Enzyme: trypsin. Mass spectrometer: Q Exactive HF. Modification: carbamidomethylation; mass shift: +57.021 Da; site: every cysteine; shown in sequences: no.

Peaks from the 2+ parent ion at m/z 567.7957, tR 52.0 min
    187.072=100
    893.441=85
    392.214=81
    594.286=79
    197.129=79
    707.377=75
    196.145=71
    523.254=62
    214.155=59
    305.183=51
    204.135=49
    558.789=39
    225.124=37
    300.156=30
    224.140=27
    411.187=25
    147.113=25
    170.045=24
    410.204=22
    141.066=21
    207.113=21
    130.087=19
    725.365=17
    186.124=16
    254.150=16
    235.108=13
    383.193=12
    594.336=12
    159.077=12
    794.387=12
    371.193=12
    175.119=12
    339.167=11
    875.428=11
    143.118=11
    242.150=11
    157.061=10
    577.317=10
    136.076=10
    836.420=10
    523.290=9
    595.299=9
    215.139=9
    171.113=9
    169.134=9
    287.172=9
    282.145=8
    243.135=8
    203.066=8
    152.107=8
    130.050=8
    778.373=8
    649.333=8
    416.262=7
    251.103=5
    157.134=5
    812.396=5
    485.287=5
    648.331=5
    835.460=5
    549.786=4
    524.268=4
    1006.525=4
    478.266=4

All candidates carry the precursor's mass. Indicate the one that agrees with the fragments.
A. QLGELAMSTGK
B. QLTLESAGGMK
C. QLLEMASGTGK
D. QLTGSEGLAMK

A fits best. Tally of matched b and y ions: 11 for A, 4 for B, 7 for C and 5 for D.

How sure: 0.99
Peak assignments:
147.113: y1
204.135: y2
305.183: y3
392.214: y4
523.254: y5
594.286: y6
707.377: y7
836.420: y8
893.441: y9
1006.525: y10
242.150: b2
130.087: y1-17
186.124: y2-18
287.172: y3-18
875.428: y9-18
224.140: b2-18
225.124: b2-17
282.145: b3-17
410.204: b4-18
411.187: b4-17
523.290: b5-18
524.268: b5-17
725.365: b7-18
812.396: b8-18
214.155: a2
558.789: parent-18^2
141.066: internal TG-18
143.118: internal LG-28
159.077: internal TG
171.113: internal LG
187.072: internal GE
215.139: internal EL-28
243.135: internal EL
300.156: internal LGE
371.193: internal GELA